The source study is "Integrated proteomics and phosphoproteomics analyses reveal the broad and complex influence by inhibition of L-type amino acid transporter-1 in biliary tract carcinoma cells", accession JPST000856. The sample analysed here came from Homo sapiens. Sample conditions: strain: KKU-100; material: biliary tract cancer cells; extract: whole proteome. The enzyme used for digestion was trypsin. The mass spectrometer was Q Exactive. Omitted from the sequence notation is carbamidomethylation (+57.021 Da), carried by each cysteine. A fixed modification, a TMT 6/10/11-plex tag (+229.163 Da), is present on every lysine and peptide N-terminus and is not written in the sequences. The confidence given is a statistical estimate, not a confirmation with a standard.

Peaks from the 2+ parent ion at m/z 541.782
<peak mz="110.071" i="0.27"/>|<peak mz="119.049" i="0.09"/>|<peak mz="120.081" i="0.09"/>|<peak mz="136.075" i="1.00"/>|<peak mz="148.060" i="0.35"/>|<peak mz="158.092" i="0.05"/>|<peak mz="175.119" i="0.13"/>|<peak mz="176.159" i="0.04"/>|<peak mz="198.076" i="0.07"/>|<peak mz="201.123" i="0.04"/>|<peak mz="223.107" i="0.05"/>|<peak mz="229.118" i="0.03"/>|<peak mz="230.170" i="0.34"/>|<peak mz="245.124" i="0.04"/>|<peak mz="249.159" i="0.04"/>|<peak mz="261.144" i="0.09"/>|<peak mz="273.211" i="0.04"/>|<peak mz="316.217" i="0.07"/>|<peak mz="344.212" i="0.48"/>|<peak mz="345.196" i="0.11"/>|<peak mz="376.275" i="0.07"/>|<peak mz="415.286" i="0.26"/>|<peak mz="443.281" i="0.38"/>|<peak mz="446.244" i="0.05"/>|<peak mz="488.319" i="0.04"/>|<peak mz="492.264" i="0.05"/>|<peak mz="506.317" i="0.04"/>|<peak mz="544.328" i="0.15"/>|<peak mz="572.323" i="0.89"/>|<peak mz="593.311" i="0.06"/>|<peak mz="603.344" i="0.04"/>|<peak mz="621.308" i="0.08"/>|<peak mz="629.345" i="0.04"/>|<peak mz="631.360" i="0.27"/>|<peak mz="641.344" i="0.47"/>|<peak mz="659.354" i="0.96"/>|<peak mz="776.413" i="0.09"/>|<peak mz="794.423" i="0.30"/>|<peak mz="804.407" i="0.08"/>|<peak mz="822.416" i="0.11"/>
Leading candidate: NVESYLE (prob. 99%)
Mods: only the fixed ones
Molecular formula: C45[13C]4H76N9[15N]O17
Share of listed intensity explained: 80%
Bond coverage: 6 of 6
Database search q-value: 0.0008
Stretches of unproven order: none
Identified fragments: immonium Y 136.075, y1 148.060, int VE-CO 201.123, int VE 229.118, tag ion 230.170, y2 261.144, a1 316.217, b1 344.212, a2 415.286, b2 443.281, a3 544.328, b3 572.323, a4 631.360, b4-H2O 641.344, b4 659.354, a5 794.423, b5-H2O 804.407, b5 822.416